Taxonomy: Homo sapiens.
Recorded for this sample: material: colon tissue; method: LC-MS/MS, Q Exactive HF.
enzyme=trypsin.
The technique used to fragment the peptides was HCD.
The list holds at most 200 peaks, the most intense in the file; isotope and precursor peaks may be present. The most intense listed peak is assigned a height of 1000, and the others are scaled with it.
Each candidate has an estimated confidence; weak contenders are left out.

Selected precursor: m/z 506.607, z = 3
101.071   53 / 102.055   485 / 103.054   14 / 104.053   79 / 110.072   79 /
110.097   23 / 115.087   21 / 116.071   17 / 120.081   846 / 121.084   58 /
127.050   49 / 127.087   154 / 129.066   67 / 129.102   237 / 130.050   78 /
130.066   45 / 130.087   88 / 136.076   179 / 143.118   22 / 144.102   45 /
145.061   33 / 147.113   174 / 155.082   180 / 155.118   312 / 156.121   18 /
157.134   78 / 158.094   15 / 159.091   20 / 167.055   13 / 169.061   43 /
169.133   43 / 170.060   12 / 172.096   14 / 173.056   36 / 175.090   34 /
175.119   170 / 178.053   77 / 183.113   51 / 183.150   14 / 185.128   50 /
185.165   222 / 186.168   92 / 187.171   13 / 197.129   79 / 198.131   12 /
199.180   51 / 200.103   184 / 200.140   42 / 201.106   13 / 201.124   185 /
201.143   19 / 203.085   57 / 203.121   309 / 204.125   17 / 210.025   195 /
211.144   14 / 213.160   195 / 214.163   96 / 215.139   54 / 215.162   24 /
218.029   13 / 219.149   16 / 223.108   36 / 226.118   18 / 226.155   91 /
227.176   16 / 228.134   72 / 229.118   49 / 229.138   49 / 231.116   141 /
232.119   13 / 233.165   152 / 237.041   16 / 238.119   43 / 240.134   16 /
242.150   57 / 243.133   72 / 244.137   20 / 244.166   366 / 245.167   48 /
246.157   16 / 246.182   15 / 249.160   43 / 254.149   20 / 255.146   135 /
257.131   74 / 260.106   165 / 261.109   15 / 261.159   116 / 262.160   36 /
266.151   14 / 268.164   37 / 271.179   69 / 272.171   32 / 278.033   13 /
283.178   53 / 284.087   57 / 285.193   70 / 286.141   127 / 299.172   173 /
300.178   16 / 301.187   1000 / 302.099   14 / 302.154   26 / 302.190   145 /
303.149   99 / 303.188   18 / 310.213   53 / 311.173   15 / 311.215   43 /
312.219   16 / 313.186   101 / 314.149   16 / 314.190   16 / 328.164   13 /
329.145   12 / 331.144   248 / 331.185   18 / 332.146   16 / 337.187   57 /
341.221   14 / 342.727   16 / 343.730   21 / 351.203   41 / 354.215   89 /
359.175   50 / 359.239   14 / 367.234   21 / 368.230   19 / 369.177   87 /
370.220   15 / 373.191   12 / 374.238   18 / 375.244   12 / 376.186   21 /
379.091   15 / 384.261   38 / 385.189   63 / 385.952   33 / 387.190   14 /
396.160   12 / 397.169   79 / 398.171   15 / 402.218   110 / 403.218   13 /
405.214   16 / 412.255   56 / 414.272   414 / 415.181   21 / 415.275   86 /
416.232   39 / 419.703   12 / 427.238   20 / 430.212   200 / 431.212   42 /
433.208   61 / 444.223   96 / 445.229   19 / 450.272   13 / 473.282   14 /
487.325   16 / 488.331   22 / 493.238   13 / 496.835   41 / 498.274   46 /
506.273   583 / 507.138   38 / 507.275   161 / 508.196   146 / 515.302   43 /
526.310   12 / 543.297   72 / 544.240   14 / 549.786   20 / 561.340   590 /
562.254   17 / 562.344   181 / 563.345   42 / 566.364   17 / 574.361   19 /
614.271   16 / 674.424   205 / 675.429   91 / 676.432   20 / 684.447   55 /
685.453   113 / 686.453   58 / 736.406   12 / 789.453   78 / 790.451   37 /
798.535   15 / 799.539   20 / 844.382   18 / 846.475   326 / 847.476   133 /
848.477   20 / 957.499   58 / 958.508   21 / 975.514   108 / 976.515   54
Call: VMAGALEGDIFIGPK, 0.65 or VMAGALEGDLFIGPK, 0.30
Mass alone cannot separate the I and L versions.
Measured neutral mass: 1516.799 Da
Explained peaks for the leading candidate:
ion	m/z
internal AG-CO	101.071
imm. E	102.055
imm. M	104.053
imm. F	120.081
imm. F 13C	121.084
internal GP-CO	127.087
internal AG	129.066
y1-H2O	129.102
y1-NH3	130.087
internal GD-CO	145.061
y1	147.113
internal GP	155.082
internal AL-CO	157.134
internal GD	173.056
internal MA-CO	175.090
internal AL	185.128
internal AGA	200.103
internal AGA 13C	201.106
internal DI-CO	201.124
internal MA	203.085
a2	203.121
a2 13C	204.125
internal LE-CO	215.139
y2-H2O	226.155
internal DI	229.118
b2	231.116
b2 13C	232.119
internal IF-CO	233.165
internal GAL	242.150
internal LE	243.133
internal LE 13C	244.137
y2	244.166
y2 13C	245.167
internal MAG	260.106
internal MAG 13C	261.109
internal IF	261.159
internal IF 13C	262.160
internal IGP	268.164
y3-H2O	283.178
internal EGD-H2O	284.087
internal GDI	286.141
y3	301.187
internal EGD	302.099
b3	302.154
y3 13C	302.190
internal AGAL	313.186
internal AGAL 13C	314.190
internal MAGA	331.144
internal MAGA 13C	332.146
b4	359.175
internal DIF	376.186
a5	402.218
a5 13C	403.218
y4	414.272
internal LEGD	415.181
y4 13C	415.275
b5	430.212
b5 13C	431.212
internal GDIF	433.208
a6	515.302
b6	543.297
y5	561.340
y5 13C	562.344
y5 13C2	563.345
y6	674.424
y6 13C	675.429
y6 13C2	676.432
y7	789.453
y7 13C	790.451
b9	844.382
y8	846.475
y8 13C	847.476
y8 13C2	848.477
y9-H2O	957.499
y9-H2O 13C	958.508
y9	975.514
y9 13C	976.515